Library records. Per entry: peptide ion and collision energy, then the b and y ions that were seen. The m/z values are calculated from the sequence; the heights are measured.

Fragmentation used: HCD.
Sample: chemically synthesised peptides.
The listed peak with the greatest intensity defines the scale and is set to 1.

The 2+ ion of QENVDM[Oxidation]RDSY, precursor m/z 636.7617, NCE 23
182.081 <0.20> [y(1)+]
258.108 <0.27> [b(2)+]
269.113 <0.11> [y(2)+]
372.151 <0.07> [b(3)+]
384.140 <0.03> [y(3)+]
451.190 <0.03> [y(7)++]
471.220 <0.09> [b(4)+]
502.709 <0.06> [b(8)++]
508.211 <0.14> [y(8)++]
540.241 <0.14> [y(4)+]
546.225 <0.23> [b(9)++]
572.732 <0.02> [y(9)++]
586.247 <0.05> [b(5)+]
687.277 <0.30> [y(5)+]
802.304 <1.00> [y(6)+]
901.372 <0.17> [y(7)+]
1004.410 <0.02> [b(8)+]
1015.415 <0.40> [y(8)+]
1144.458 <0.04> [y(9)+]

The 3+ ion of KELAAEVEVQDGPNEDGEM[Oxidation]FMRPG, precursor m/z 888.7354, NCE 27
173.092 <0.65> [y(2)+]
329.193 <0.92> [y(3)+]
371.229 <0.14> [b(3)+]
442.266 <0.11> [b(4)+]
460.234 <0.27> [y(4)+]
513.303 <0.15> [b(5)+]
607.302 <0.36> [y(5)+]
642.346 <0.52> [b(6)+]
698.287 <0.55> [y(12)++]
726.798 <0.17> [y(13)++]
741.414 <0.68> [b(7)+]
754.337 <0.42> [y(6)+]
805.389 <0.15> [b(15)++]
848.341 <0.17> [y(15)++]
870.457 <1.00> [b(8)+]
883.380 <0.24> [y(7)+]
940.402 <0.48> [y(8)+]
969.525 <0.50> [b(9)+]
1055.428 <0.50> [y(9)+]
1097.584 <0.29> [b(10)+]
1184.471 <0.17> [y(10)+]
1212.611 <0.23> [b(11)+]
1269.632 <0.35> [b(12)+]

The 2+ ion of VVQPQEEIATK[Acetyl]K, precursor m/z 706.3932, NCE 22
147.113 <0.02> [y(1)+]
199.144 <0.14> [b(2)+]
317.218 <0.02> [y(2)+]
327.203 <0.49> [b(3)+]
418.266 <0.04> [y(3)+]
489.303 <0.05> [y(4)+]
543.295 <0.35> [y(9)++]
602.387 <0.02> [y(5)+]
607.325 <0.45> [y(10)++]
656.859 <0.03> [y(11)++]
731.430 <0.03> [y(6)+]
810.399 <0.01> [b(7)+]
860.472 <0.03> [y(7)+]
923.483 <0.01> [b(8)+]
988.531 <0.01> [y(8)+]
994.520 <0.01> [b(9)+]
1085.584 <1.00> [y(9)+]
1213.642 <0.08> [y(10)+]

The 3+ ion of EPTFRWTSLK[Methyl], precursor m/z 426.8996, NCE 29
161.128 <0.21> [y(1)+]
274.213 <0.08> [y(2)+]
361.245 <0.29> [y(3)+]
402.740 <0.52> [y(6)++]
462.292 <0.27> [y(4)+]
476.274 <0.81> [y(7)++]
526.798 <1.00> [y(8)++]
575.324 <0.06> [y(9)++]
648.372 <0.13> [y(5)+]

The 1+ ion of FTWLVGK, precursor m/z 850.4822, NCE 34
147.113 <0.14> [y(1)+]
204.134 <0.41> [y(2)+]
249.123 <0.16> [b(2)+]
303.203 <0.62> [y(3)+]
416.287 <0.43> [y(4)+]
435.203 <1.00> [b(3)+]
548.287 <0.62> [b(4)+]
602.366 <0.27> [y(5)+]
647.355 <0.11> [b(5)+]
703.414 <0.10> [y(6)+]

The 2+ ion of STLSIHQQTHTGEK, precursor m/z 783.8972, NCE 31
147.113 <0.08> [y(1)+]
189.087 <0.21> [b(2)+]
302.171 <0.09> [b(3)+]
333.177 <0.29> [y(3)+]
389.203 <0.40> [b(4)+]
434.225 <0.42> [y(4)+]
533.257 <0.68> [y(9)++]
571.283 <0.24> [y(5)+]
589.799 <0.11> [y(10)++]
633.315 <0.43> [y(11)++]
639.346 <0.22> [b(6)+]
672.331 <0.24> [y(6)+]
689.857 <0.37> [y(12)++]
710.844 <0.33> [b(13)++]
767.405 <0.20> [b(7)+]
800.390 <0.32> [y(7)+]
895.463 <0.09> [b(8)+]
928.448 <0.42> [y(8)+]
996.511 <0.06> [b(9)+]
1065.507 <1.00> [y(9)+]
1178.591 <0.09> [y(10)+]
1265.623 <0.25> [y(11)+]

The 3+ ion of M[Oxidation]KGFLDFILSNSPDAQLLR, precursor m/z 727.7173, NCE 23
175.119 <0.07> [y(1)+]
276.138 <0.03> [b(2)+]
288.203 <0.06> [y(2)+]
401.287 <0.06> [y(3)+]
406.735 <0.34> [y(7)++]
428.207 <0.12> [b(7)++]
450.251 <0.13> [y(8)++]
480.228 <0.01> [b(4)+]
484.749 <0.31> [b(8)++]
507.272 <0.04> [y(9)++]
529.346 <0.05> [y(4)+]
541.291 <0.26> [b(9)++]
550.788 <0.10> [y(10)++]
584.807 <0.17> [b(10)++]
593.312 <0.05> [b(5)+]
600.383 <0.05> [y(5)+]
607.330 <0.16> [y(11)++]
641.829 <0.07> [b(11)++]
663.872 <0.02> [y(12)++]
685.345 <0.58> [b(12)++]
708.339 <0.08> [b(6)+]
715.410 <0.05> [y(6)+]
791.385 <0.02> [b(14)++]
812.462 <1.00> [y(7)+]
855.407 <0.34> [b(7)+]
890.932 <0.02> [b(16)++]
899.495 <0.32> [y(8)+]
947.474 <0.02> [b(17)++]
968.491 <0.48> [b(8)+]
1004.016 <0.02> [b(18)++]
1013.537 <0.26> [y(9)+]
1017.555 <0.01> [y(18)++]
1081.575 <0.16> [b(9)+]
1100.569 <0.37> [y(10)+]
1168.607 <0.06> [b(10)+]
1213.654 <0.13> [y(11)+]
1282.650 <0.04> [b(11)+]
1369.682 <0.06> [b(12)+]

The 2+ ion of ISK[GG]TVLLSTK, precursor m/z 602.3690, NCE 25
147.113 <0.06> [y(1)+]
201.123 <0.11> [b(2)+]
248.160 <0.08> [y(2)+]
335.193 <0.29> [y(3)+]
443.261 <0.17> [b(3)+]
448.277 <0.16> [y(4)+]
502.311 <0.56> [y(8)++]
544.309 <0.06> [b(4)+]
545.827 <1.00> [y(9)++]
561.361 <0.18> [y(5)+]
643.377 <0.08> [b(5)+]
660.429 <0.16> [y(6)+]
756.461 <0.11> [b(6)+]
761.477 <0.52> [y(7)+]
869.545 <0.13> [b(7)+]
956.578 <0.03> [b(8)+]
1003.615 <0.19> [y(8)+]
1057.625 <0.01> [b(9)+]
1090.647 <0.20> [y(9)+]